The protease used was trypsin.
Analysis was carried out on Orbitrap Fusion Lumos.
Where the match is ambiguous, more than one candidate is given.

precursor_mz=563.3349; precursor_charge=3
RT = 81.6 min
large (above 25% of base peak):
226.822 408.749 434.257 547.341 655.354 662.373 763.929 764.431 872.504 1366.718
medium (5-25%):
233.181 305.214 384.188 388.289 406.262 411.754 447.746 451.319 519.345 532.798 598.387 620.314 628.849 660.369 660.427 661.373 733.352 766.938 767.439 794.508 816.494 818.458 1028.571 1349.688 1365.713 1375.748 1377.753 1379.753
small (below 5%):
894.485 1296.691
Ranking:
  [TMTpro]-EIIPDPVFK[TMTpro] plus a sodium ion in place of a proton (+21.982 Da), site not determined, 90%
From protein: Small ribosomal subunit protein uS7 (rpsG, Q6MJ12)
Protein positions: 11-19
Measured neutral mass: 1686.983 Da
Fragment matches:
- 451.319: y1
- 598.387: y2
- 794.508: y4
- 1028.571: y6
- 434.257: b1
- 547.341: b2
- 660.427: b3
- 894.485: b5
- 406.262: a1
- 519.345: a2
- 305.214: tag ion